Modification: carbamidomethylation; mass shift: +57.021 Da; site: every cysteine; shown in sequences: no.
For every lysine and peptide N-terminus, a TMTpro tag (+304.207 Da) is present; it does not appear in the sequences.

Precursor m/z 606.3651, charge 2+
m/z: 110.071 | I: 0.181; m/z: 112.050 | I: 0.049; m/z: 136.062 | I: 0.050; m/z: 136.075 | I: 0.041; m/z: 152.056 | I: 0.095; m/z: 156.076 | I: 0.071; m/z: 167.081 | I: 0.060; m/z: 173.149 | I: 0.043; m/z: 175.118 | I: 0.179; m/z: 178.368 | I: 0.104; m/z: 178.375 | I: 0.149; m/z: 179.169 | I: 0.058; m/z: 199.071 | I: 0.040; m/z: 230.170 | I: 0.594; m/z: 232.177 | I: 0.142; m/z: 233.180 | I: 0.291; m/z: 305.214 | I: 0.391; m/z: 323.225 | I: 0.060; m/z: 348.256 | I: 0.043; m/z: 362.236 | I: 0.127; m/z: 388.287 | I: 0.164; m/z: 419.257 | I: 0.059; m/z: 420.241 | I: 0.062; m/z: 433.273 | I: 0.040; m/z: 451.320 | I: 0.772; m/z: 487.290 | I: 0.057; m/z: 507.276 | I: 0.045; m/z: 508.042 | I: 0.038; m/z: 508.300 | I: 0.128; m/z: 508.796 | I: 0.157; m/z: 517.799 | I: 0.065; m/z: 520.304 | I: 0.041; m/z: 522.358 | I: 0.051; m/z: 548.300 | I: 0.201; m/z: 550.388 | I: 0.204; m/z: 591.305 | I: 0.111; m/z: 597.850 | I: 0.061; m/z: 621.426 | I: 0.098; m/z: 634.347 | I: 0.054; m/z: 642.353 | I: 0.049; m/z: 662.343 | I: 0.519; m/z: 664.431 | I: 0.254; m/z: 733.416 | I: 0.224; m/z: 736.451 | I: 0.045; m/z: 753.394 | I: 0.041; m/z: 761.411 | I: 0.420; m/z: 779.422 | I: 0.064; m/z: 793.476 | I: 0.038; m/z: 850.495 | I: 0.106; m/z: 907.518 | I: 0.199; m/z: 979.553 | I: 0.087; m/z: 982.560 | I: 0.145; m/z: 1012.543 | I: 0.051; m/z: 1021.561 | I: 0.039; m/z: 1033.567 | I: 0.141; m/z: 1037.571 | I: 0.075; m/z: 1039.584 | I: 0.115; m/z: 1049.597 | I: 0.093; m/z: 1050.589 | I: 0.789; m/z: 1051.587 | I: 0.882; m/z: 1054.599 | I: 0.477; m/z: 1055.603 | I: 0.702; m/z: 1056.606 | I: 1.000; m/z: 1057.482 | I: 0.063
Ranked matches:
  GGGN[+0.9840]AVK - 0.99
Modified residues: deamidation on N4; Molecular formula: C40[13C]14H92N10[15N]4O16; Share of listed intensity explained: 27%; Backbone bonds with an ion: 6 of 6; From protein: Peptidyl-prolyl cis-trans isomerase NIMA-interacting 4 (Pin4, Q9CWW6); Protein positions: 33-39; Precursor neutral mass: 1210.716 Da; Residues the ladder does not order: none
Peak annotations: 305.21 [whole tag] | 362.24 [b1] | 419.26 [b2] | 451.32 [y1] | 550.39 [y2] | 591.31 [b4] | 597.85 [parent-17^2] | 621.43 [y3] | 634.35 [a5] | 662.34 [b5] | 733.42 [a6] | 736.45 [y4] | 761.41 [b6] | 793.48 [y5] | 850.50 [y6]

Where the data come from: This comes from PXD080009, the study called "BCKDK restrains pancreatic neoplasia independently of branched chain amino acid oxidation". The material is from Mus musculus. Mouse pancreas tissue from a KRAS G12D PanIN model was analysed to study the role of BCKDK and BCKDH complex loss in pancreatic neoplasia. Phosphopeptides were enriched and quantified with TMT 16-plex labelling. Conditions of this sample: material: pancreas tissue; extract: phosphopeptide enrichment (Fe-NTA). The enzyme used for digestion was trypsin. Which instrument and fragmentation? Orbitrap Fusion Lumos and HCD.